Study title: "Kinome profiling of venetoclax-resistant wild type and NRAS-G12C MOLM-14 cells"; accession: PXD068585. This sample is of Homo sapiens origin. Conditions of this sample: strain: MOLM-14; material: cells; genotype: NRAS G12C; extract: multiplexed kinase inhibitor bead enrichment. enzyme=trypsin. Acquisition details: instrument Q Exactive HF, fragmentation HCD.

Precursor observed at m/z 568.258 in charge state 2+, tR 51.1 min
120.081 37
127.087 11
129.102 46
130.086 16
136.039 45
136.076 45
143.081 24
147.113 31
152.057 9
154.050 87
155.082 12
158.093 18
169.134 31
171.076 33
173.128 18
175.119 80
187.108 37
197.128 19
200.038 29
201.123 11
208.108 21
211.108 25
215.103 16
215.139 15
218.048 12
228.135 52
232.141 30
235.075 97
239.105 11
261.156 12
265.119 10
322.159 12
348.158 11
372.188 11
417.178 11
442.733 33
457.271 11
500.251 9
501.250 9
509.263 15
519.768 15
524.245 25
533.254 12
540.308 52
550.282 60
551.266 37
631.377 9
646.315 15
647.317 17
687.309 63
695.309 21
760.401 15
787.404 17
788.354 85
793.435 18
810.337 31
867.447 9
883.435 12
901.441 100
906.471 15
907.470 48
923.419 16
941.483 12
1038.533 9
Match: SM[Oxidation]LTYYEGR
How sure: high, 99%
Next best: none
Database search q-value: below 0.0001; Protein: Tyrosine-protein kinase Tec (TEC, P42680); Protein positions: 36-44; Organism: Homo sapiens; Measured neutral mass: 1134.501 Da
What each peak is: 175.12 (y1); 232.14 (y2); 524.25 (y4); 687.31 (y5); 788.35 (y6); 901.44 (y7); 235.08 (b2); 348.16 (b3); 158.09 (y1-NH3); 883.44 (y7-H2O); 171.08 (b2-CH4SO); 136.08 (Y immonium)